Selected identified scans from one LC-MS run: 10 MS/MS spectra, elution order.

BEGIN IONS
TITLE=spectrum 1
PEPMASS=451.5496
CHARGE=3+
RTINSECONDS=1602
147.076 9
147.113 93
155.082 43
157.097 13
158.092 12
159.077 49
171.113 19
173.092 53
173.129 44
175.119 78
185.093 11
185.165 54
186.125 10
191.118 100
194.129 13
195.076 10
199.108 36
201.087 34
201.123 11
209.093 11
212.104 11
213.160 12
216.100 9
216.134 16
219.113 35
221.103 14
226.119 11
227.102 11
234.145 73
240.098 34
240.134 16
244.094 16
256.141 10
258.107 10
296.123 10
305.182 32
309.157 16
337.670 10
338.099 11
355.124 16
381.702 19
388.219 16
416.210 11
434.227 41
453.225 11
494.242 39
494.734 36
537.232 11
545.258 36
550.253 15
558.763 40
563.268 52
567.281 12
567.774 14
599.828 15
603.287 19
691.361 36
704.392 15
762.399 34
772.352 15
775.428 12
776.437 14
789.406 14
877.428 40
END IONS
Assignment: FAEQDAKEEASK (confidence 99%)
Annotated peaks: 147.113 = y1, 159.077 = int. AS, 173.092 = int. AE-28, 191.118 = a2, 201.087 = int. AE, 216.100 = int. QD-28, 216.134 = y2-18, 219.113 = b2, 234.145 = y2, 240.098 = int. EQ-18, 244.094 = int. QD, 258.107 = int. EQ, 305.182 = y3, 337.670 = y6-17^2, 381.702 = y7^2, 416.210 = y4-18, 434.227 = y4, 494.242 = y9-18^2, 494.734 = y9-17^2, 545.258 = y5-18, 558.763 = y10-18^2, 563.268 = y5, 567.774 = y10^2, 603.287 = y11^2, 691.361 = y6, 762.399 = y7, 877.428 = y8

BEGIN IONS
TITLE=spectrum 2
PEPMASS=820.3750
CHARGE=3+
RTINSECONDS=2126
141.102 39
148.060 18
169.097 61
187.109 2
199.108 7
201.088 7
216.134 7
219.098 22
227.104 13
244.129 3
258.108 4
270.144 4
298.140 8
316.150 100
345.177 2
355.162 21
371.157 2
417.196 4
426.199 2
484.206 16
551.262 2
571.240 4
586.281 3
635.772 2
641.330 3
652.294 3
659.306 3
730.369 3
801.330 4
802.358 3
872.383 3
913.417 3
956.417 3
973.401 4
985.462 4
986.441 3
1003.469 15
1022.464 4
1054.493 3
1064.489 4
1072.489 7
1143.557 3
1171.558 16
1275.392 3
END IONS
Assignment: SKEGKEAGSEPAPEQESTEATPAE (confidence 90%)
Annotated peaks: 141.102 = int. PA-28, 148.060 = y1, 169.097 = int. PA, 199.108 = b2-17, 201.088 = y2-18, 216.134 = b2, 219.098 = y2, 227.104 = int. EP, 258.108 = int. EQ, 270.144 = int. ATP, 298.140 = y3-18, 316.150 = y3, 345.177 = b3, 355.162 = int. PEQ, 371.157 = int. GSEP, 417.196 = y4, 426.199 = int. APEQ, 484.206 = int. PEQE, 571.240 = int. PEQES, 586.281 = b12^2, 641.330 = b6-18, 652.294 = int. PAPEQE, 730.369 = b7, 985.462 = b10-18, 986.441 = b19^2, 1003.469 = b10, 1072.489 = b21^2, 1143.557 = a12, 1171.558 = b12

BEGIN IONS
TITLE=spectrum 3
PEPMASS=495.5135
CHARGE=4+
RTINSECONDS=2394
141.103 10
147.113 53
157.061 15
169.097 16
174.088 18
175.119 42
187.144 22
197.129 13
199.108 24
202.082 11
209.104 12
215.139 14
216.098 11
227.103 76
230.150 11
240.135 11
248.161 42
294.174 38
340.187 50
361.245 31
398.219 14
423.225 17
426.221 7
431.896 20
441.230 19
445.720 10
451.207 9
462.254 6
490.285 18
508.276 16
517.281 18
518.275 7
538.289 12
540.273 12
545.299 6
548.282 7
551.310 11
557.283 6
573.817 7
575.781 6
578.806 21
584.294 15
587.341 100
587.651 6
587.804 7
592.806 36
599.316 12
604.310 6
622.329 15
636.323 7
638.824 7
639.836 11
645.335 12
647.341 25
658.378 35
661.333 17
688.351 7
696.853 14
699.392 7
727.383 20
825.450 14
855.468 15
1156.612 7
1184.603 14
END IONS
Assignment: NSQKVDRLDGAHAPELTK (confidence 99%)
Annotated peaks: 141.103 = int. AP-28, 147.113 = y1, 169.097 = int. AP, 174.088 = a2, 187.144 = int. LT-28, 197.129 = int. LT-18, 199.108 = int. PE-28, 202.082 = b2, 209.104 = int. AH, 215.139 = int. LT, 216.098 = int. SQ, 227.103 = int. PE, 230.150 = y2-18, 248.161 = y2, 294.174 = y5^2, 340.187 = int. PEL, 361.245 = y3, 398.219 = y7^2, 441.230 = b12^3, 462.254 = y9^2, 490.285 = y4, 540.273 = b15^3, 548.282 = b10-18^2, 557.283 = b10^2, 584.294 = b11-17^2, 587.341 = y5, 592.806 = b11^2, 622.329 = y17^3, 658.378 = y6, 661.333 = b12^2, 696.853 = b13^2, 825.450 = y15^2, 1156.612 = a11, 1184.603 = b11

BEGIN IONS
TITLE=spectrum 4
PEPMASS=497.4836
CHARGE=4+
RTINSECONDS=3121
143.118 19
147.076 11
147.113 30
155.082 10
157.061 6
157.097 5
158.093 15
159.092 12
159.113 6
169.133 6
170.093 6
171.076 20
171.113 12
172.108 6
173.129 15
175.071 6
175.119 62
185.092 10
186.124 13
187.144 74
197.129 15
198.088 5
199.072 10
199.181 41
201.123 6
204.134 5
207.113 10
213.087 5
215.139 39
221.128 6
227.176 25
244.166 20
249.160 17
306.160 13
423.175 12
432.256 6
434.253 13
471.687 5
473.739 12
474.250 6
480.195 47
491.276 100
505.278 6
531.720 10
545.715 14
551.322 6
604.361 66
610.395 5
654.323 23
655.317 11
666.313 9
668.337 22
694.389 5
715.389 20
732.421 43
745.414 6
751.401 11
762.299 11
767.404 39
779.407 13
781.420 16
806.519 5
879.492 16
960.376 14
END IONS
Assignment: QSSSSRDDNMFQIGKMR (confidence 90%)
Annotated peaks: 143.118 = int. IG-28, 147.076 = int. SS-28, 157.061 = int. SS-18, 158.093 = y1-17, 171.113 = int. IG, 175.071 = int. SS, 175.119 = y1, 186.124 = int. GK, 198.088 = b2-18, 199.072 = b2-17, 306.160 = y2, 423.175 = b8-18^2, 434.253 = y3, 474.250 = y4-17, 480.195 = b9-18^2, 491.276 = y4, 545.715 = b10-18^2, 604.361 = y5, 715.389 = y6-17, 732.421 = y6, 879.492 = y7, 960.376 = b9-17

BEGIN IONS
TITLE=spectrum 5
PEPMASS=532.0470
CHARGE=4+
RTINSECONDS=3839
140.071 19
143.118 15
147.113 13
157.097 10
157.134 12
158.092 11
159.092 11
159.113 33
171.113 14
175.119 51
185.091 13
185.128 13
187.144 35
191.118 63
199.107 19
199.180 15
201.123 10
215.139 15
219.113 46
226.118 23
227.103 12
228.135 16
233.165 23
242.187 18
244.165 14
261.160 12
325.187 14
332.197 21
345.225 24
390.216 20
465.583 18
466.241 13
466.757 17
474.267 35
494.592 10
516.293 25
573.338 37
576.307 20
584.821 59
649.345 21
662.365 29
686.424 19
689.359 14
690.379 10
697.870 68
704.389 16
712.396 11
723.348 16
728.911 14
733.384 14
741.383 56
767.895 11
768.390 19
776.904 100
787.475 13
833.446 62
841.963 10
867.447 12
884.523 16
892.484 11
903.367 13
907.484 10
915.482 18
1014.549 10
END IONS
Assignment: LKAFLASPEHVNRPVFGSR (confidence 99%)
Annotated peaks: 157.097 = int. SP-28, 157.134 = int. LA-28, 158.092 = y1-17, 175.119 = y1, 185.091 = int. SP, 185.128 = int. LA, 191.118 = int. AF-28, 199.107 = int. PE-28, 219.113 = int. AF, 227.103 = int. PE, 233.165 = int. FL-28, 242.187 = b2, 261.160 = int. FL, 332.197 = int. AFL, 390.216 = y10^3, 465.583 = y12^3, 466.241 = y4, 466.757 = y8^2, 494.592 = y13^3, 516.293 = y9^2, 576.307 = y10-17^2, 584.821 = y10^2, 649.345 = y11^2, 662.365 = y6, 689.359 = y12-17^2, 697.870 = y12^2, 741.383 = y13^2, 767.895 = y14-18^2, 768.390 = y14-17^2, 776.904 = y14^2, 833.446 = y15^2, 915.482 = y8-17, 1014.549 = y9-17
Probable second peptide in the scan: KAPQVSTPTLVEIGR/3 at m/z 532.64, with 345.225 = y3, 474.267 = y4, 573.338 = y5, 686.424 = y6, 712.396 = b7, 884.523 = y8

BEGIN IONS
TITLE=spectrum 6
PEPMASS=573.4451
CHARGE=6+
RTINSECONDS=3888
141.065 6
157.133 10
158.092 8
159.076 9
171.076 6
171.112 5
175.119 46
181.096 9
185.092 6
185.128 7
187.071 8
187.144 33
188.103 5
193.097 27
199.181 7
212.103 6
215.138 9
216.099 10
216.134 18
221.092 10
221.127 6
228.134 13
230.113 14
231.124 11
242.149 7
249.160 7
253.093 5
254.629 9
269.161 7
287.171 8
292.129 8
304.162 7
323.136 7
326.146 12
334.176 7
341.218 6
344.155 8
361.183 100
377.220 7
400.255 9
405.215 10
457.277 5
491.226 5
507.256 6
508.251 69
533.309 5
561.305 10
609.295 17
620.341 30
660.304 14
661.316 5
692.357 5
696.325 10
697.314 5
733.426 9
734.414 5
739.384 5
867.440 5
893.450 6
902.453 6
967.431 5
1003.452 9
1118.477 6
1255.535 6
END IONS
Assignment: SKAIGYLNTGYQTQLNYKHHDGSYSTFGER (confidence 99%)
Annotated peaks: 141.065 = int. TG-18, 157.133 = int. AI-28, 158.092 = y1-17, 159.076 = int. TG, 171.112 = int. IG, 175.119 = y1, 181.096 = y3^2, 185.128 = int. AI, 187.071 = int. GE, 188.103 = int. NT-28, 193.097 = int. GY-28, 212.103 = int. QT-18, 216.099 = int. NT, 216.134 = b2, 221.092 = int. GY, 228.134 = int. LN, 230.113 = int. QT, 242.149 = int. QL, 253.093 = int. HD, 254.629 = y4^2, 269.161 = b3-18, 287.171 = b3, 292.129 = int. YQ, 304.162 = y2, 334.176 = int. IGY, 344.155 = y3-17, 361.183 = y3, 400.255 = b4, 405.215 = int. AIGY, 457.277 = b5, 491.226 = y4-17, 508.251 = y4, 609.295 = y5, 620.341 = b6, 696.325 = y6, 733.426 = b7, 1003.452 = y9, 1118.477 = y10, 1255.535 = y11

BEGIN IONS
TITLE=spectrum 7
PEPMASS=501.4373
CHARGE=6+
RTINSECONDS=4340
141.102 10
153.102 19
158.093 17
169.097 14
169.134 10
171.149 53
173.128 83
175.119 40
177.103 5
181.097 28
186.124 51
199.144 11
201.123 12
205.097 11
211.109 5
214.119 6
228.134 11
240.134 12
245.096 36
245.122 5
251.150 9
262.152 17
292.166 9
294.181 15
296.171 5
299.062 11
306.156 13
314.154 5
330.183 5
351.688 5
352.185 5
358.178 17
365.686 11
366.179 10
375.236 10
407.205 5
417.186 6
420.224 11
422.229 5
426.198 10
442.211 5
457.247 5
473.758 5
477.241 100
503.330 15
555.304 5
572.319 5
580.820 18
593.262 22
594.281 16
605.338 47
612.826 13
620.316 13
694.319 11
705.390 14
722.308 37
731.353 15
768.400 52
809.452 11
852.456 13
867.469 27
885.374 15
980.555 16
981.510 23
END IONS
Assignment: VVQGKEPAHLMSLFGGKPM(+15.99)IVYKGGTSR (confidence 90%)
Annotated peaks: 158.093 = y1-17, 171.149 = a2, 175.119 = y1, 199.144 = b2, 245.122 = y2-17, 262.152 = y2, 306.156 = int. PAH, 358.178 = int. PM(+15.99)I, 420.224 = y4, 457.247 = int. PM(+15.99)IV, 473.758 = b9^2, 477.241 = y5, 605.338 = y6, 612.826 = y11^2, 620.316 = int. PM(+15.99)IVY, 705.390 = y13^2, 768.400 = y7, 809.452 = b8, 867.469 = y8, 980.555 = y9

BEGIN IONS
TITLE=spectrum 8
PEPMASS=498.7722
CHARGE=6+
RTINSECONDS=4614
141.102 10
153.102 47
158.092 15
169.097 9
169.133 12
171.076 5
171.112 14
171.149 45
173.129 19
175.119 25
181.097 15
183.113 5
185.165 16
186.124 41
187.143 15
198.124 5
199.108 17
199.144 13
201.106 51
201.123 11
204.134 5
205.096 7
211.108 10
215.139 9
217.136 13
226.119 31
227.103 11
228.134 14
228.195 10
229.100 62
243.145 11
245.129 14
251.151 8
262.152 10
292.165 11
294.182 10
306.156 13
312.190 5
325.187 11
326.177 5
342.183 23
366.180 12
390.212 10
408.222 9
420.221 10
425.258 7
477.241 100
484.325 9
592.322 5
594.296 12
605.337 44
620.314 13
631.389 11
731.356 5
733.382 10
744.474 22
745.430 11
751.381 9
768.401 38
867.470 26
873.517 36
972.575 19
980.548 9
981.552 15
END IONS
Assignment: VVQGKEPAHLMSLFGGKPMIVYKGGTSR (confidence 90%)
Annotated peaks: 158.092 = y1-17, 171.149 = a2, 175.119 = y1, 199.144 = b2, 243.145 = int. GGK, 262.152 = y2, 306.156 = int. PAH, 342.183 = int. PMI, 390.212 = int. FGGK, 420.221 = y4, 477.241 = y5, 605.337 = y6, 751.381 = y7-17, 768.401 = y7, 867.470 = y8, 980.548 = y9

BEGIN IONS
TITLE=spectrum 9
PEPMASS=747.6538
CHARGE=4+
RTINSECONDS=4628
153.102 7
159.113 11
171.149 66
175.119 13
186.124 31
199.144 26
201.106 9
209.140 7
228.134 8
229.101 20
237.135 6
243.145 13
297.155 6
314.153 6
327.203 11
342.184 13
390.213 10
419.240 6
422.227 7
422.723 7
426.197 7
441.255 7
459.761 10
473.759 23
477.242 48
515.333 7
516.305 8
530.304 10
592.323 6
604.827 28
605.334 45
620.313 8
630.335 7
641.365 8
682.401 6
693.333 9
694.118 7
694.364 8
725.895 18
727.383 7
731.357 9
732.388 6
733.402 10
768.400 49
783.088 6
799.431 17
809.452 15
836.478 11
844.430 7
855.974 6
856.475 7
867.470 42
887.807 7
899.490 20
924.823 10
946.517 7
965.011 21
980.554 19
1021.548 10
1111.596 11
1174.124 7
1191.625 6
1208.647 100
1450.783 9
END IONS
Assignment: VVQGKEPAHLMSLFGGKPMIVYKGGTSR (confidence 99%)
Annotated peaks: 171.149 = a2, 175.119 = y1, 186.124 = int. GK, 199.144 = b2, 201.106 = int. PM-28, 228.134 = int. VQ, 229.101 = int. PM, 243.145 = int. GGK, 327.203 = b3, 342.184 = int. PMI, 390.213 = int. FGGK, 419.240 = int. PAHL, 441.255 = int. PMIV, 473.759 = b9^2, 477.242 = y5, 530.304 = b10^2, 604.827 = y11^2, 605.334 = y6, 630.335 = b12-18^2, 641.365 = b6, 725.895 = y14^2, 768.400 = y7, 783.088 = y22^3, 799.431 = y15^2, 809.452 = b8, 855.974 = y16^2, 856.475 = y16^2 13C, 867.470 = y8, 887.807 = y25^3, 899.490 = y17^2, 946.517 = b9, 965.011 = y18^2, 980.554 = y9, 1021.548 = y19^2, 1111.596 = y10, 1174.124 = y22^2, 1191.625 = y11-17, 1208.647 = y11, 1450.783 = y14

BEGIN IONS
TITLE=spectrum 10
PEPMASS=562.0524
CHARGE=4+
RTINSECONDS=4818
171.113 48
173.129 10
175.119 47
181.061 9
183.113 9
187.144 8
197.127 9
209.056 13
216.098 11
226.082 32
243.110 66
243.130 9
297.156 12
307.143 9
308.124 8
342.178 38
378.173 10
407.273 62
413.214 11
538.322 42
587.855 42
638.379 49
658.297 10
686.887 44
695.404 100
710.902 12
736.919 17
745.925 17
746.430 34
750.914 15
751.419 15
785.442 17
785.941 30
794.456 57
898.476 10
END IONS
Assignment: NQVAMNPTNTVFDAKRLIGR (confidence 99%)
Annotated peaks: 171.113 = int. VA, 175.119 = y1, 216.098 = int. TN, 226.082 = b2-17, 243.110 = b2, 342.178 = b3, 407.273 = y7^2, 413.214 = b4, 538.322 = y9^2, 587.855 = y10^2, 638.379 = y11^2, 658.297 = b6, 686.887 = y12-17^2, 695.404 = y12^2, 736.919 = y13-18^2, 745.925 = y13^2, 785.442 = y14-18^2, 785.941 = y14-17^2, 794.456 = y14^2

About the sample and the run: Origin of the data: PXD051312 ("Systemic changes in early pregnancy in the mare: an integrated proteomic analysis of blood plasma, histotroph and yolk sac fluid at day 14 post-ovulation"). The biological material was derived from Equus caballus. Plasma lysed in Na2CO3 with inhibitors, sonicated, urea/thiourea denatured, reduced (DTT), alkylated (iodoacetamide), Lys-C/trypsin digested, lipids precipitated with formic acid, desalted; processed in batches of 12; LC-MS/MS on Orbitrap (Exactive Plus / Exploris 480). Protease: trypsin. Precursors were fragmented using HCD.